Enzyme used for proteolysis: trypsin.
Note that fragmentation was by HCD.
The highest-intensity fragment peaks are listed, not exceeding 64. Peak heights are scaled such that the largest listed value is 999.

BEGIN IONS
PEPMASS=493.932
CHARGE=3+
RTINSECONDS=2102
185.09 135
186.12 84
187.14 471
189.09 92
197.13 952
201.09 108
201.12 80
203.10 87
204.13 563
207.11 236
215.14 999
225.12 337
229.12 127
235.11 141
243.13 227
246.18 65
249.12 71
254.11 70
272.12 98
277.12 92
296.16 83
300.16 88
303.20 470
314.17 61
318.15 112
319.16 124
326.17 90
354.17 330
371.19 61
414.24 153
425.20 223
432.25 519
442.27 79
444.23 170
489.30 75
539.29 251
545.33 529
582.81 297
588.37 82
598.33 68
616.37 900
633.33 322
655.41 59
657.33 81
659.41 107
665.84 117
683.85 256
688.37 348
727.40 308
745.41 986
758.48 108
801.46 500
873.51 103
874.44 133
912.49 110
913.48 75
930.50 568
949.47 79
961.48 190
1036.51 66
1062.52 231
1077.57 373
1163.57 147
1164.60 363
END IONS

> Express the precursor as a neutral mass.
1478.774 Da. Working: subtract the proton mass 1.00728 from the m/z, then multiply by 3.

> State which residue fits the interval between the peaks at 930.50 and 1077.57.
Delta = 147.07; match: phenylalanine (F) (residue mass 147.07).

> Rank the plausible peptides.
ITTSFELNRVDGK
Probability correct: 99%

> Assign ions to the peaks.
m/z 185.09: internal TT-H2O
m/z 186.12: y2-H2O
m/z 187.14: a2
m/z 189.09: internal TS
m/z 197.13: b2-H2O
m/z 203.10: internal TT
m/z 204.13: y2
m/z 207.11: internal SF-CO
m/z 215.14: b2
m/z 225.12: internal EL-H2O
m/z 235.11: internal SF
m/z 243.13: internal EL
m/z 249.12: internal FE-CO
m/z 272.12: internal VDG
m/z 277.12: internal FE
m/z 319.16: y3
m/z 539.29: y9²⁺
m/z 582.81: y10²⁺
m/z 633.33: y11²⁺
m/z 683.85: y12²⁺
m/z 688.37: y6
m/z 801.46: y7
m/z 912.49: y8-H2O
m/z 913.48: y8-NH3
m/z 930.50: y8
m/z 1077.57: y9
m/z 1164.60: y10
Probably mixed in: IDVAVATVAK (2+, m/z 493.80): b2 229.12, y5 489.30, y6 588.37, y7 659.41, y8 758.48, y9 873.51